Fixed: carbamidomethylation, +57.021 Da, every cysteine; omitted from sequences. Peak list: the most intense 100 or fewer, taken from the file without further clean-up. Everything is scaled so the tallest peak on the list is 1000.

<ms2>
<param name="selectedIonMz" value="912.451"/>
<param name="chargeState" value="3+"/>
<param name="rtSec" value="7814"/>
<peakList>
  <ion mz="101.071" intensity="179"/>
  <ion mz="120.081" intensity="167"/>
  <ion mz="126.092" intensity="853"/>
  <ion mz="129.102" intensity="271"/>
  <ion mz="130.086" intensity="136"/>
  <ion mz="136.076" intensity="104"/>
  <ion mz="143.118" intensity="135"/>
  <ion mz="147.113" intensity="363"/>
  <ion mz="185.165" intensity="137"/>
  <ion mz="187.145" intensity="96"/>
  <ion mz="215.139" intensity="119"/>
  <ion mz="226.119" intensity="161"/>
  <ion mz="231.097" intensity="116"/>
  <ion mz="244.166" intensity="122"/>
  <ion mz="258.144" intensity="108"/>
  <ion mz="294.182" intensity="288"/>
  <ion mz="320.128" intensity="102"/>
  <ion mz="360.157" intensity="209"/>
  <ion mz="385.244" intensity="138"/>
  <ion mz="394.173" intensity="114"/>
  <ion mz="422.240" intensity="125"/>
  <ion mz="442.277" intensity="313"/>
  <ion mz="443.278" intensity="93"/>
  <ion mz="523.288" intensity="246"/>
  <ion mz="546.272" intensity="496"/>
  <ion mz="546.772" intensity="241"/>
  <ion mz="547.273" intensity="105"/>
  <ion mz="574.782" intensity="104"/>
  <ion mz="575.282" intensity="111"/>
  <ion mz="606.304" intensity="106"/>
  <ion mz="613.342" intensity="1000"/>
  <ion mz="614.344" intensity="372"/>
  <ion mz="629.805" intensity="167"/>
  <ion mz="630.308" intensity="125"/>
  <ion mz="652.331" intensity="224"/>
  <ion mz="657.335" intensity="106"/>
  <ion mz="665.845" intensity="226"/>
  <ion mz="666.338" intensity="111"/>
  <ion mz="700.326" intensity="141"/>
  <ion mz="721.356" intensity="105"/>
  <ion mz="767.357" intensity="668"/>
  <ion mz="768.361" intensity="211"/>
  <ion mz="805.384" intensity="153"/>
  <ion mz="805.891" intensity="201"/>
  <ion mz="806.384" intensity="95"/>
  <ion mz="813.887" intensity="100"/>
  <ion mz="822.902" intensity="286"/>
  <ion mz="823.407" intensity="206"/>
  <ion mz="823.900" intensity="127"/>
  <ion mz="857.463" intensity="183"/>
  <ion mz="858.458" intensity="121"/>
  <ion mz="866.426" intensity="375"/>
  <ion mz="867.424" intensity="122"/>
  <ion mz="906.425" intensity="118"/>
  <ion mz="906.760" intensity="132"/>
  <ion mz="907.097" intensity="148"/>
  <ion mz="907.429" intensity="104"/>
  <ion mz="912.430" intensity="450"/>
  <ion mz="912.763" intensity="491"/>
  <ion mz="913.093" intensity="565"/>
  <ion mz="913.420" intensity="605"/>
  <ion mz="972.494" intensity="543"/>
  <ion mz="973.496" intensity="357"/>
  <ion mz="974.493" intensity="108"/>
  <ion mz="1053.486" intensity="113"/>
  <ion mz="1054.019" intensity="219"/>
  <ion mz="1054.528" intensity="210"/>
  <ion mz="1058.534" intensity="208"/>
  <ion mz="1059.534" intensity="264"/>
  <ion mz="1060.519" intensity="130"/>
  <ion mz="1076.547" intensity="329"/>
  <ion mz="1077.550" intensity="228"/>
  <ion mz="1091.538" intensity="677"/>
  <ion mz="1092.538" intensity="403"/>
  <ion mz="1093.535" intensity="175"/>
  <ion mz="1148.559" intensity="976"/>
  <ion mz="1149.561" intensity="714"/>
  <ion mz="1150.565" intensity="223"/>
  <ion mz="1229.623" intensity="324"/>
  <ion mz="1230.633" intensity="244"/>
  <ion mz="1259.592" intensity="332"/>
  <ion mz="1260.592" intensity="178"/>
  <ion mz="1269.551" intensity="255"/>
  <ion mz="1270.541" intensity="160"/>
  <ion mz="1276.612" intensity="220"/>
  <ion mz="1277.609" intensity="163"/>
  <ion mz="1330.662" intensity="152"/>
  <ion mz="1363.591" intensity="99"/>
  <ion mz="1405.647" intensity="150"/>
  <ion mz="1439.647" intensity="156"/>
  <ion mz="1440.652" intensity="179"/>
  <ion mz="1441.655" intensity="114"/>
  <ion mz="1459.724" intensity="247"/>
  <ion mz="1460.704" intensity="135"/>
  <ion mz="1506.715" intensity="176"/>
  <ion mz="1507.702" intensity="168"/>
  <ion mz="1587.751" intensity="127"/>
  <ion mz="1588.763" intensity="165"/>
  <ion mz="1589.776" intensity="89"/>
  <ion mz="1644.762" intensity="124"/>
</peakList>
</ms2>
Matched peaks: 101.071 imm(Q); 120.081 imm(F); 126.092 imm(K(ac)-NH3); 129.102 y1-H2O; 130.086 y1-NH3; 143.118 imm(K(ac)); 147.113 y1; 226.119 PQ internal; 231.097 TE internal; 258.144 SK(+42.01) internal; 294.182 y2; 360.157 PFD internal; 422.240 y3; 442.277 b4; 443.278 b4 isotope; 523.288 y4; 546.272 y9²⁺; 546.772 y9²⁺ isotope; 547.273 y9²⁺ 2nd isotope; 574.782 y10²⁺; 575.282 y10²⁺ isotope; 606.304 b11-H2O²⁺; 613.342 b6; 614.344 b6 isotope; 629.805 y11-H2O²⁺; 630.308 y11-H2O²⁺ isotope; 652.331 y5; 657.335 b12-NH3²⁺; 665.845 b12²⁺; 721.356 b13-H2O²⁺; 767.357 y6; 768.361 y6 isotope; 813.887 b15-H2O²⁺; 822.902 b15²⁺; 823.407 b15²⁺ isotope; 857.463 b8; 866.426 y7; 867.424 y7 isotope; 972.494 b9; 973.496 b9 isotope; 974.493 b9 2nd isotope; 1053.486 y18-NH3²⁺; 1059.534 b10; 1091.538 y9; 1092.538 y9 isotope; 1093.535 y9 2nd isotope; 1148.559 y10; 1149.561 y10 isotope; 1150.565 y10 2nd isotope; 1229.623 b11; 1230.633 b11 isotope; 1259.592 y11-NH3; 1260.592 y11-NH3 isotope; 1276.612 y11; 1277.609 y11 isotope; 1330.662 b12; 1405.647 y12; 1459.724 b13; 1506.715 y13
Top candidate: SRVVGNPFDSK(+42.01)TEQGPQVDETQFK (0.99)
Modifications: acetylation on K11
Molecular formula: C118H183N33O42
Monoisotopic mass: 2734.3198 Da
Share of listed intensity explained: 68%
Protein's organism: Homo sapiens
Measured neutral mass: 2734.331 Da
Order not shown by the fragments: S1-V4, G5-N6, P7-F8, P16-Q17

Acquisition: Sample origin: Homo sapiens. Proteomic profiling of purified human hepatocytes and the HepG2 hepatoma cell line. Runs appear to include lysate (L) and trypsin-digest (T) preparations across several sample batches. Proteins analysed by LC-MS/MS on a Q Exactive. Protease for the digest: trypsin. Fragmentation was carried out by HCD.